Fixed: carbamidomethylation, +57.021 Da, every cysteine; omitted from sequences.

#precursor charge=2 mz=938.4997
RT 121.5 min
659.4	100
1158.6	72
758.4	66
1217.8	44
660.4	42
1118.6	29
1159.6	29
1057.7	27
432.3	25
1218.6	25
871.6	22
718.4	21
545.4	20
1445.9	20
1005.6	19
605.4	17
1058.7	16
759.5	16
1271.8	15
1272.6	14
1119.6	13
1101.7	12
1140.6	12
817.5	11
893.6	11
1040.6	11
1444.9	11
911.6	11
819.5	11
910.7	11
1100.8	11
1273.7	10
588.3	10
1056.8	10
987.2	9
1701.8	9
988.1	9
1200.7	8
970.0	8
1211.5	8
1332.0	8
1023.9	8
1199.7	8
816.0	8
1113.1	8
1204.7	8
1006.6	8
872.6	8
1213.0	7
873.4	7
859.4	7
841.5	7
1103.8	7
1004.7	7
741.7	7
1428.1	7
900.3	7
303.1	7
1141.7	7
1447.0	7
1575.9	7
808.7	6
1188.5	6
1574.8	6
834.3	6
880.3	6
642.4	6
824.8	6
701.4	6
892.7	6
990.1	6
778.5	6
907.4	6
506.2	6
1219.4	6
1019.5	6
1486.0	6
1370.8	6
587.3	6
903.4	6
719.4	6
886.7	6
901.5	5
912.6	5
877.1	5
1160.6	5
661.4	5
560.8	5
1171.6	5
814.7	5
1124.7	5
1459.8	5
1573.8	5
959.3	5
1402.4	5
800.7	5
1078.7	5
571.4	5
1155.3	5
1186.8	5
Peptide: NIYDVITEGLVNLEQR - strong, 90%
Mass error: +5.9 ppm; Matched intensity: 65%; Bonds covered: 12 of 15; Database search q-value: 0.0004; Observed mass: 1874.985 Da
Peak identities: [(303.1, "y2"), (432.3, "y3"), (506.2, "b4"), (545.4, "y4"), (587.3, "b5-18"), (588.3, "b5-17"), (605.4, "b5"), (642.4, "y5-17"), (659.4, "y5"), (660.4, "y5 13C"), (701.4, "b6-17"), (718.4, "b6"), (719.4, "b6 13C"), (758.4, "y6"), (759.5, "y6 13C"), (819.5, "b7"), (871.6, "y7"), (872.6, "y7 13C"), (911.6, "y8-17"), (912.6, "y8-17 13C"), (1005.6, "b9"), (1006.6, "b9 13C"), (1040.6, "y9-17"), (1057.7, "y9"), (1058.7, "y9 13C"), (1118.6, "b10"), (1119.6, "b10 13C"), (1140.6, "y10-18"), (1158.6, "y10"), (1159.6, "y10 13C"), (1199.7, "b11-18"), (1200.7, "b11-17"), (1217.8, "b11"), (1218.6, "b11 13C"), (1271.8, "y11"), (1272.6, "y11 13C"), (1370.8, "y12"), (1444.9, "b13"), (1486.0, "y13"), (1573.8, "b14"), (1701.8, "b15")]

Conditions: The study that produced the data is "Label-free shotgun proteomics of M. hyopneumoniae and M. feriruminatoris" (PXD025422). Species in the dataset: Mesomycoplasma hyopneumoniae 232 and Mycoplasma feriruminatoris. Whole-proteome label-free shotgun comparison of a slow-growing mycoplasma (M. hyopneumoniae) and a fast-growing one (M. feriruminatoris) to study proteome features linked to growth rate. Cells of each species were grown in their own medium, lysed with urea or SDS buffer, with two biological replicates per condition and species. The sample: strain: 232; material: cells; medium: Hayflick medium without glucose with 0.5% sodium pyruvate; time: 48 h growth. Digested with trypsin. Acquired on LTQ Orbitrap Velos with CID. Fragment m/z values are accurate only to about 0.5.